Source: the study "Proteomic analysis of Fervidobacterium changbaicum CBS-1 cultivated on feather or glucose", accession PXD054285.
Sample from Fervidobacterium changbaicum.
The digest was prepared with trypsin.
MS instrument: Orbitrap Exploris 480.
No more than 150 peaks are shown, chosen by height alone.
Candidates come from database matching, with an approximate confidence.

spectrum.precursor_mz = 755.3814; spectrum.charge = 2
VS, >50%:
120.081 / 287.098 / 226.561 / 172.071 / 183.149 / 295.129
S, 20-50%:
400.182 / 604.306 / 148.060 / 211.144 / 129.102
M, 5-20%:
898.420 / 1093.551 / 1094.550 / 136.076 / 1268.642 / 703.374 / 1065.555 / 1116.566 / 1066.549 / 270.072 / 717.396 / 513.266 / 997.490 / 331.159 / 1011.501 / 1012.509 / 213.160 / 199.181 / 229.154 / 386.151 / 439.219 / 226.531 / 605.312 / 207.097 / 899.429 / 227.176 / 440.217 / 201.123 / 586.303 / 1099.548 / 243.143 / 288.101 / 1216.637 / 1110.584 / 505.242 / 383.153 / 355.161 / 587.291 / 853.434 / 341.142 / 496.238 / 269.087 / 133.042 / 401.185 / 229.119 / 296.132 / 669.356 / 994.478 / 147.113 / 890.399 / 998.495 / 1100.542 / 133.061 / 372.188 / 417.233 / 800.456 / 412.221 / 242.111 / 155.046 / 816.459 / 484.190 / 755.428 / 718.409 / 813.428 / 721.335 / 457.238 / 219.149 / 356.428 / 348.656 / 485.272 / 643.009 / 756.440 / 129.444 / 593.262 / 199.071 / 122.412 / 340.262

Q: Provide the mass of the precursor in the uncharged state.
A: Using (m/z − 1.00728) × 2, the mass is 1508.748 Da.

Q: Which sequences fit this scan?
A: NGDILVDNKFVFE, confident, 99%

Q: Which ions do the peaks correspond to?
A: 120.081 [F immonium] | 148.060 [y(1)] | 155.046 [b(2)-NH3] | 172.071 [b(2)] | 199.181 [int. IL-CO] | 201.123 [int. DI-CO] | 213.160 [int. LV] | 227.176 [int. IL] | 229.119 [int. DI] | 243.143 [int. NK] | 269.087 [b(3)-H2O] | 270.072 [b(3)-NH3] | 287.098 [b(3)] | 288.101 [b(3) 13C] | 295.129 [y(2)] | 296.132 [y(2) 13C] | 372.188 [a(4)] | 383.153 [b(4)-NH3] | 400.182 [b(4)] | 401.185 [b(4) 13C] | 457.238 [int. VDNK] | 485.272 [a(5)] | 496.238 [b(5)-NH3] | 505.242 [int. DNKF] | 513.266 [b(5)] | 669.356 [y(5)] | 997.490 [y(8)] | 998.495 [y(8) 13C] | 1093.551 [y(9)-NH3] | 1094.550 [y(9)-NH3 13C] | 1099.548 [b(10)-NH3] | 1100.542 [b(10)-NH3 13C] | 1110.584 [y(9)] | 1116.566 [b(10)]

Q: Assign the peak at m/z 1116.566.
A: Identity of m/z 1116.566: b(10) - the first 10 residues (NGDILVDNKF), charge 1+.